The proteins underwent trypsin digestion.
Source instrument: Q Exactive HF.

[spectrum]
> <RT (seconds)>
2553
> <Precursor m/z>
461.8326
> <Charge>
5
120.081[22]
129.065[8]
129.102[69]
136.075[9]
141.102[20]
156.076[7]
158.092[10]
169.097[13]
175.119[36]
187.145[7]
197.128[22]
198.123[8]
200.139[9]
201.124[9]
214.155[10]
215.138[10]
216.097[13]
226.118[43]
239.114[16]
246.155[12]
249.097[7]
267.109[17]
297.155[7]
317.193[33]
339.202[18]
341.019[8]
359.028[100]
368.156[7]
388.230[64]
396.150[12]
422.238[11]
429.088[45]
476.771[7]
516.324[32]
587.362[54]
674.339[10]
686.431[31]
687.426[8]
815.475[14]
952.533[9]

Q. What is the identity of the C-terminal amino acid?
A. Arginine, symbol R.

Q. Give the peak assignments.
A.
175.12  y1
246.16  y2
317.19  y3
388.23  y4
516.32  y5
587.36  y6
686.43  y7
815.48  y8
952.53  y9
476.77  y9++
674.34  y12++
169.10  b2
297.16  b3
158.09  y1-NH3
141.10  a2
187.15  internal LT-CO
197.13  internal LT-H2O
198.12  internal PQ-CO
200.14  internal AK
215.14  internal LT
216.10  internal SQ
226.12  internal PQ
239.11  internal TH
249.10  internal HE-H2O
267.11  internal HE
339.20  internal PQL
368.16  internal THE
396.15  internal HEE

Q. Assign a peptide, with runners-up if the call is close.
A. APQLTSQMTHEEHEVAKAAAR (prob. 99%)

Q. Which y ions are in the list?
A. y1, y2, y3, y4, y5, y6, y7, y8, y9 and y12.

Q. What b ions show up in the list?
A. b2 and b3.